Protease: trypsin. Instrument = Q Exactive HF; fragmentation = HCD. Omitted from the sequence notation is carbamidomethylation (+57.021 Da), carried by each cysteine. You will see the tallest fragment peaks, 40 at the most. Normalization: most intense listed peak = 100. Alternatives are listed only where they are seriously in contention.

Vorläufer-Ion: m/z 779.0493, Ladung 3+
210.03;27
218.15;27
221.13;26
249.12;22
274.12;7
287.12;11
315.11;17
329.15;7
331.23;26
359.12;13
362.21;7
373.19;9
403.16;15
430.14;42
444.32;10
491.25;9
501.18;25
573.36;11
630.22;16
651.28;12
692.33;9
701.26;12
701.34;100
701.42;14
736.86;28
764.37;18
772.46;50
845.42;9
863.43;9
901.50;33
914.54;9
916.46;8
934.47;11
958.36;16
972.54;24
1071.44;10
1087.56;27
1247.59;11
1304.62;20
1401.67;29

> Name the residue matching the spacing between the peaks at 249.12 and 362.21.
The observed gap, 113.09, agrees with the residue mass of leucine or isoleucine (L/I), 113.08.

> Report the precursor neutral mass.
2334.126 Da, obtained as 3 × (m/z − 1.00728).

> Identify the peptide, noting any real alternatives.
TFLECIVAPGCDAEAQEILAK
Probability correct: 99%
Lower-ranked matches: none

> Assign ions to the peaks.
701.34 -> y13^2; 772.46 -> y7; 430.14 -> internal PGCD; 901.50 -> y8; 1401.67 -> y13; 736.86 -> y14^2; 218.15 -> y2; 1087.56 -> y10; 221.13 -> a2; 331.23 -> y3; 501.18 -> internal PGCDA; 972.54 -> y9; 249.12 -> b2; 1304.62 -> y12; 764.37 -> b6; 315.11 -> internal PGC; 630.22 -> internal PGCDAE; 403.16 -> internal LEC; 701.42 -> y6; 651.28 -> b5; 573.36 -> y5; 934.47 -> b8; 1247.59 -> y11; 444.32 -> y4; 863.43 -> b7; 491.25 -> b4; 692.33 -> y13-H2O^2; 373.19 -> internal CIV; 845.42 -> b7-H2O; 916.46 -> b8-H2O; 329.15 -> internal EAQ; 362.21 -> b3; 274.12 -> internal CI

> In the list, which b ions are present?
b2, b3, b4, b5, b6, b7 and b8.

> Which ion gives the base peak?
m/z 701.34 represents y13^2, namely the last 13 residues (PGCDAEAQEILAK), charge 2+.